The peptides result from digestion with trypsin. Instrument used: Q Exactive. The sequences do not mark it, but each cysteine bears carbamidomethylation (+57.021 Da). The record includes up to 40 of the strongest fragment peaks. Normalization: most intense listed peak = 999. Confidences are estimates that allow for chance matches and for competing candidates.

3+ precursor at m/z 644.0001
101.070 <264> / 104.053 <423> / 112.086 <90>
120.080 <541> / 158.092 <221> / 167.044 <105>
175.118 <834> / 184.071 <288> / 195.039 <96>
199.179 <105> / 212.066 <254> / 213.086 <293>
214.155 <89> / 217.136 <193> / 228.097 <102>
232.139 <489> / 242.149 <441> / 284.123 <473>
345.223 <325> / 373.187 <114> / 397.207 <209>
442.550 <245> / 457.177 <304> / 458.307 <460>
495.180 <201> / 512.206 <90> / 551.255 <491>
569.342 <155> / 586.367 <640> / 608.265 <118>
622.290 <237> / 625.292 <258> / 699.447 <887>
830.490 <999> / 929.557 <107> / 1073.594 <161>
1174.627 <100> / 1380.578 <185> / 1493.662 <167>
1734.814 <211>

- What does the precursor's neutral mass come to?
  Taking the proton mass 1.00728 off the m/z and then multiplying by 3 gives 1928.978 Da.

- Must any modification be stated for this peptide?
  No, none.

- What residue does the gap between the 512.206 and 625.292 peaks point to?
  The gap comes to 113.086. The residue that fits is leucine or isoleucine (L/I), residue mass 113.084.

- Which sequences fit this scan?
  1. NNPDALMTGSVMLQILGR (0.99)

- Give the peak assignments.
  101.070 → imm Q
104.053 → imm M
112.086 → imm R-NH3
158.092 → y1-NH3
175.118 → y1
212.066 → b2-NH3
213.086 → internal PD
214.155 → internal LQ-CO
232.139 → y2
242.149 → internal LQ
284.123 → internal PDA
345.223 → y3
373.187 → internal MLQ
397.207 → internal PDAL
458.307 → y4
495.180 → b5-NH3
512.206 → b5
569.342 → y5-NH3
586.367 → y5
608.265 → b6-NH3
625.292 → b6
699.447 → y6
830.490 → y7
929.557 → y8

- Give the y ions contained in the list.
  y1, y2, y3, y4, y5, y6, y7 and y8.

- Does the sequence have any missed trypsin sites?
  None were missed.

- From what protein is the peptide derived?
  Uncharacterized protein (HMPREF9195_02278, A0AA87TE09, Treponema medium), residues 126 to 143.